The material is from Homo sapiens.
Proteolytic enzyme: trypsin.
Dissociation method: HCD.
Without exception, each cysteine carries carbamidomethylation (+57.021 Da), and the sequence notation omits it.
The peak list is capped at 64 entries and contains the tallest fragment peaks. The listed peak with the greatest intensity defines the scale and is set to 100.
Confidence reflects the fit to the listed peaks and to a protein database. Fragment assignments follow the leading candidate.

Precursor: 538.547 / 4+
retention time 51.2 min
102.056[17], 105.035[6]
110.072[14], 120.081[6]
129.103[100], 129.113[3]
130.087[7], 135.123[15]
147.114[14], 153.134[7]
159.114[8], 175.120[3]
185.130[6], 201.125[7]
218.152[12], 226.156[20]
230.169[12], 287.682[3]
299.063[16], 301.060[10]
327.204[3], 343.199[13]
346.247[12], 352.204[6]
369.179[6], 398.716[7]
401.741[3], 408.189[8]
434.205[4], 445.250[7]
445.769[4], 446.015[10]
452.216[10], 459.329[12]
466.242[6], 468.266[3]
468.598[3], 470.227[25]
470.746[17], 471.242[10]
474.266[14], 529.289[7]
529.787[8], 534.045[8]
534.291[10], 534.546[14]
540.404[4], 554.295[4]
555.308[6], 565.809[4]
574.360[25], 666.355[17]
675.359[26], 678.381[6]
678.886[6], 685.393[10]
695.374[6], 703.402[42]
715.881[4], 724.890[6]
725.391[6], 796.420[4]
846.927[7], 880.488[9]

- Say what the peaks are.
  147.114 -> y1 +K; 218.152 -> y2 +A; 346.247 -> y3 +K; 459.329 -> y4 +I; 230.169 -> y4^2; 574.360 -> y5 +D; 287.682 -> y5^2; 703.402 -> y6 +E; 352.204 -> y6^2; 401.741 -> y7^2 +V; 445.250 -> y8^2 +S; 565.809 -> y11^2 +GPS; 678.381 -> y13^2 +PK; 369.179 -> b3 +(-17.03)-QEK; 470.227 -> b4 +T; 695.374 -> b6 +PK; 796.420 -> b7 +T; 398.716 -> b7^2; 675.359 -> b13^2; 724.890 -> b14^2 +V; 846.927 -> b16^2 +ED; 129.103 -> y1-18; 130.087 -> y1-17; 201.125 -> y2-17; 685.393 -> y6-18; 343.199 -> y6-18^2; 452.216 -> b4-18; 666.355 -> b13-18^2; 715.881 -> b14-18^2; 534.045 -> precursor-18^4; 534.291 -> precursor-17^4; 226.156 -> int(PK); 327.204 -> int(KTP); 554.295 -> int(PKGPSS); 102.056 -> imm(E); 534.546 -> precursor-17^4 iso1; 678.886 -> y13^2 iso1; 725.391 -> b14^2 iso1

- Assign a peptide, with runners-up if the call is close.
  (-17.03)-QEKTPKTPKGPSSVEDIKAK
Confidence: almost certain, 99%

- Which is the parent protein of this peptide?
  Nucleophosmin (NPM1, P06748), residues 231 to 250.